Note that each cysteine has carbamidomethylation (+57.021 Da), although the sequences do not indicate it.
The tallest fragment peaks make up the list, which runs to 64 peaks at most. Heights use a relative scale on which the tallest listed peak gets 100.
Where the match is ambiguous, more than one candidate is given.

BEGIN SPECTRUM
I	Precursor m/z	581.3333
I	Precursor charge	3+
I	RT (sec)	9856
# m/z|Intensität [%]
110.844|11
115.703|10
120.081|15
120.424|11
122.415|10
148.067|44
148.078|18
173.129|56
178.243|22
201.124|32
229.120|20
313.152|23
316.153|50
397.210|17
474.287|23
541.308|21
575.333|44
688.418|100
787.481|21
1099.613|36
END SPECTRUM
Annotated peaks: y3 +WIR at 474.287; y4 +T at 575.333; y5 +L at 688.418; y6 +V at 787.481; y9 +PNT at 1099.613; b2 +SL at 201.124; b3 +D at 316.153; y9-18(2+) at 541.308; a2 at 173.129; int(LD) at 229.120; int(TPN) at 313.152
Best hit: SLDLITPNTVLTWIR - 0.99
PTMs: none | Formula: C80H132N20O23 | Monoisotopic mass: 1740.9774 Da | Explained intensity: 73% | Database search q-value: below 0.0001 | From protein: Putative phospholipase B-like 1 (Y37D8A.2, Q9XWV2) | Location: 292-306 | Organism: Caenorhabditis elegans | Neutral mass: 1740.978 Da

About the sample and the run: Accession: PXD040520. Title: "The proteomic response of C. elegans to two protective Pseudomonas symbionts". Sample organism: Caenorhabditis elegans. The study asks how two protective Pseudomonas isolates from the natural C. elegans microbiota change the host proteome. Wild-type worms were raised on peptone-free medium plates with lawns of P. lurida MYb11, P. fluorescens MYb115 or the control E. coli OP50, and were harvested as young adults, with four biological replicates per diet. Recorded for this sample: material: whole body; genotype: wild type; treatment: Pseudomonas lurida MYb11; time: 12 h post L4 (young adult); medium: peptone-free medium plates. Enzyme: trypsin. For these measurements the instrument was Orbitrap Fusion Lumos and fragmentation was done by HCD.